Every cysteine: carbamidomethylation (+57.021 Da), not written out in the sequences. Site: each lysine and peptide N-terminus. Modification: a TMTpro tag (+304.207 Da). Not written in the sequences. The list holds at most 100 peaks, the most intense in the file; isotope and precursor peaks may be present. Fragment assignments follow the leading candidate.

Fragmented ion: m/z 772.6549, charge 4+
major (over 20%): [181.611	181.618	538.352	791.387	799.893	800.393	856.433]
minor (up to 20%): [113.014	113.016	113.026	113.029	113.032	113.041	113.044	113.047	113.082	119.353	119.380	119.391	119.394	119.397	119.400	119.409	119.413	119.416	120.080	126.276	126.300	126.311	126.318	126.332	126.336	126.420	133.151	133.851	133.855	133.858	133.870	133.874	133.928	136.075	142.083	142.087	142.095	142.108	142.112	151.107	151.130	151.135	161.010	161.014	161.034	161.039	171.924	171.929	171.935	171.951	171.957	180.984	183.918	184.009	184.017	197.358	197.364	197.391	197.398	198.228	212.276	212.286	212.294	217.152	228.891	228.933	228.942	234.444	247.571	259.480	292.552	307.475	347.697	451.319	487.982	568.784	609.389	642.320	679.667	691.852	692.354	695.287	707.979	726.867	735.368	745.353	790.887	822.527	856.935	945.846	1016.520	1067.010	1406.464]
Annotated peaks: y1+ +K at 451.319, y2+ +S at 538.352, y3+ +A at 609.389, b7++ at 568.784, b8++ +F at 642.320, b9++ +V at 691.852, b10++ +S at 735.368, b11++ +E at 799.893, b12++ +L at 856.433, b11-H2O++ at 790.887, b11-NH3++ at 791.387, imm. F at 120.080, imm. Y at 136.075, tag reporter at 133.151, b9++ 13C at 692.354, b11++ 13C at 800.393, b12++ 13C at 856.935
Plausible peptides:
* SREDCALFVSELYQELFSASK (90%)
Precursor error: +0.8 ppm
Organism: Homo sapiens
Precursor neutral mass: 3086.590 Da

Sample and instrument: The origin of the sample is Homo sapiens. Conditions of this sample: strain: RPE1; material: cells; tmt mix: wild type and Cdh1 mutant, barasertib and untreated. The peptides result from digestion with trypsin. Instrument and fragmentation method: Orbitrap Eclipse, HCD.